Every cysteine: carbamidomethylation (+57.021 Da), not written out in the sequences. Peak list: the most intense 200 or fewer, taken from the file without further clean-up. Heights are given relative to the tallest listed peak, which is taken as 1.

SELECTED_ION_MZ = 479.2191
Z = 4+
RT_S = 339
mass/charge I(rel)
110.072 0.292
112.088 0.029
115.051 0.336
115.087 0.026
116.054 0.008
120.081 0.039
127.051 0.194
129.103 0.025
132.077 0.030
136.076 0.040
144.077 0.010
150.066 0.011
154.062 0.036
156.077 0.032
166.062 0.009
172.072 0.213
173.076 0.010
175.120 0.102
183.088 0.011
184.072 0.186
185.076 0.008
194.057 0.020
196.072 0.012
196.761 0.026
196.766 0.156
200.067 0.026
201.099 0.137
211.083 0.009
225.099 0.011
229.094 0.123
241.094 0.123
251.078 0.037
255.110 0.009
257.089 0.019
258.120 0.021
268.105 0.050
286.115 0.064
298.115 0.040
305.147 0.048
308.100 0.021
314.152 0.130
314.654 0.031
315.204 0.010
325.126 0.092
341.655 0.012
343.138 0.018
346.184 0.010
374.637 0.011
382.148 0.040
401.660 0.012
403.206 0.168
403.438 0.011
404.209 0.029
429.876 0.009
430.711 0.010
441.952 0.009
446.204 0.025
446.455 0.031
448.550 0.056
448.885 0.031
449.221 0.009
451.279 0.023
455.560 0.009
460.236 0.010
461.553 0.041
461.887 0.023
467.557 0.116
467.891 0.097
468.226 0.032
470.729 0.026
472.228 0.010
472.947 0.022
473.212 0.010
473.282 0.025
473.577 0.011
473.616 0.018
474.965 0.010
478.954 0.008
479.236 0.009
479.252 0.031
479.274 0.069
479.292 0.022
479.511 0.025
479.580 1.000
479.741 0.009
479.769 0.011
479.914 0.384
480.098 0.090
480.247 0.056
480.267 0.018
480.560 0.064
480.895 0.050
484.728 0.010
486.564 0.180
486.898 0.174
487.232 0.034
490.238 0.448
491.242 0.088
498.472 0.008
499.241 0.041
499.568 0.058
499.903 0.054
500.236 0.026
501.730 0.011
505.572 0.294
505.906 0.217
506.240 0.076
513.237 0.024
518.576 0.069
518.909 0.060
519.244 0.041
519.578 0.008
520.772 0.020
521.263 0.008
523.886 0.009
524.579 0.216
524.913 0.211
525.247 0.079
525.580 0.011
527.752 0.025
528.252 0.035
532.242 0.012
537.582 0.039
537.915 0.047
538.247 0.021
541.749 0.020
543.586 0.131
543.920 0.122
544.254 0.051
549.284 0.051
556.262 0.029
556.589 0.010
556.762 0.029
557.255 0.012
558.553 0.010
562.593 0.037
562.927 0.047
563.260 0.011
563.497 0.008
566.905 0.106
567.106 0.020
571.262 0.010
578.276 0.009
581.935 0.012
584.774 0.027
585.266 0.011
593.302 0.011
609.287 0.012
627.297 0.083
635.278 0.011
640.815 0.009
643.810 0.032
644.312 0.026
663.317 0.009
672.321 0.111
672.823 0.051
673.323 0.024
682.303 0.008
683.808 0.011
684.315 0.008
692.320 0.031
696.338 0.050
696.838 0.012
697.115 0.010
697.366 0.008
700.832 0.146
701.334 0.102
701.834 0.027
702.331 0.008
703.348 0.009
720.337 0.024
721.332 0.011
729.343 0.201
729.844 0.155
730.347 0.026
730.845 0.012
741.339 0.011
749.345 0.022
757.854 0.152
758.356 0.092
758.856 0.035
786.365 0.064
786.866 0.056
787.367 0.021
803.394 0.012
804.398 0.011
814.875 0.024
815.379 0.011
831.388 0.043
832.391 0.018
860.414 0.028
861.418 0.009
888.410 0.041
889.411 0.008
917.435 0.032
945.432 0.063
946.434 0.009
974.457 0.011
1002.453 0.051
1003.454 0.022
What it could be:
* GGGGGGGGGGGRRRDSYYDR | 0.90
PTMs: none
Formula: C75H116N32O28
Theoretical neutral mass: 1912.8637 Da
Precursor error: -8.5 ppm
Share of listed intensity explained: 45%
Bonds covered: 12 of 19
Source protein: Transformer-2 protein homolog alpha (TRA2A, Q13595)
Protein's organism: Homo sapiens
Order taken from the database: R14-D19
Identified fragments: b2 = 115.051; y13³⁺ = 505.572; y13³⁺ iso1 = 505.906; y14³⁺ = 524.579; b3 = 172.072; y14³⁺ iso1 = 524.913; y12²⁺ = 729.343; y12³⁺ = 486.564; y12³⁺ iso1 = 486.898; y12²⁺ iso1 = 729.844; y13²⁺ = 757.854; y11²⁺ = 700.832; y15³⁺ = 543.586; b13³⁺ = 314.152; b4 = 229.094; y15³⁺ iso1 = 543.920; y11³⁺ = 467.557; y10²⁺ = 672.321; y11²⁺ iso1 = 701.334; y1 = 175.120; y11³⁺ iso1 = 467.891; b6-H2O = 325.126; y13²⁺ iso1 = 758.356; y14³⁺ iso2 = 525.247; y13³⁺ iso2 = 506.240; b5 = 286.115; y14²⁺ = 786.365; y14²⁺ iso1 = 786.866; y10³⁺ = 448.550; y10²⁺ iso1 = 672.823; y15³⁺ iso2 = 544.254; b5-H2O = 268.105; y16³⁺ iso1 = 562.927; Imm-Y = 136.076; b7-H2O = 382.148; y16³⁺ = 562.593; b3-H2O = 154.062; y13²⁺ iso2 = 758.856; y12³⁺ iso2 = 487.232; y11³⁺ iso2 = 468.226; y9²⁺ = 643.810; y10³⁺ iso1 = 448.885; y11-NH3²⁺ = 692.320; y11²⁺ iso2 = 701.834; y9²⁺ iso1 = 644.312; y12²⁺ iso2 = 730.347; b13²⁺ = 470.729; y15²⁺ = 814.875; y10²⁺ iso2 = 673.323; y12-H2O²⁺ = 720.337; y13-NH3²⁺ = 749.345; y14²⁺ iso2 = 787.367; b6 = 343.138; y12²⁺ iso3 = 730.845; y8-NH3²⁺ = 557.255; y15²⁺ iso1 = 815.379; y16³⁺ iso2 = 563.260; y14³⁺ iso3 = 525.580; b3 iso1 = 173.076; a3 = 144.077; precursor-NH3⁴⁺ = 474.965; y10-H2O²⁺ = 663.317; b4-H2O = 211.083; y10³⁺ iso2 = 449.221; y11²⁺ iso3 = 702.331; b2 iso1 = 116.054

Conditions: The sample was prepared from Homo sapiens. Sample details: strain: HEK293; material: cells; fraction: 12. Which fragmentation method? HCD.